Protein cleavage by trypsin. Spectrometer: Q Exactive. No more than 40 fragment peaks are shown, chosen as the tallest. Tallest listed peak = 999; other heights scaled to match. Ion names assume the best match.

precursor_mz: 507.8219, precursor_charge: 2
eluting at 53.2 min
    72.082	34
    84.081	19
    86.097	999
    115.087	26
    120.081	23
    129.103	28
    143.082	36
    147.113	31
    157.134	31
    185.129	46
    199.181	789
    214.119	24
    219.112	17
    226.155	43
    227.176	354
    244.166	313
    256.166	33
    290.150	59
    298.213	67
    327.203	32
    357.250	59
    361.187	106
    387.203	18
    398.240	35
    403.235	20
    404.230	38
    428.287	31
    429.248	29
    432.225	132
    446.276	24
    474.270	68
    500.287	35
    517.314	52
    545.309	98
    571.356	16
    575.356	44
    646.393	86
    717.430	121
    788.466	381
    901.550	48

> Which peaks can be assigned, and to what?
147.113 [y1]; 244.166 [y2]; 357.250 [y3]; 428.287 [y4]; 575.356 [y5]; 646.393 [y6]; 717.430 [y7]; 788.466 [y8]; 901.550 [y9]; 227.176 [b2]; 298.213 [b3]; 129.103 [y1-18]; 226.155 [y2-18]; 199.181 [a2]; 115.087 [internal AA-28]; 143.082 [internal AA]; 157.134 [internal LA-28]; 185.129 [internal LA]; 214.119 [internal AAA]; 219.112 [internal AF]; 256.166 [internal LAA]; 290.150 [internal AAF]; 327.203 [internal LAAA]; 361.187 [internal AAAF]; 403.235 [internal AFAL]; 429.248 [internal FALP]; 84.081 [immonium K-17]; 86.097 [immonium L/I]; 120.081 [immonium F]

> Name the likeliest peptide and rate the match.
#1 LLAAAFALPK (99%)

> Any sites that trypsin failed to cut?
Missed cleavages: none.

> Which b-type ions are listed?
b2 and b3.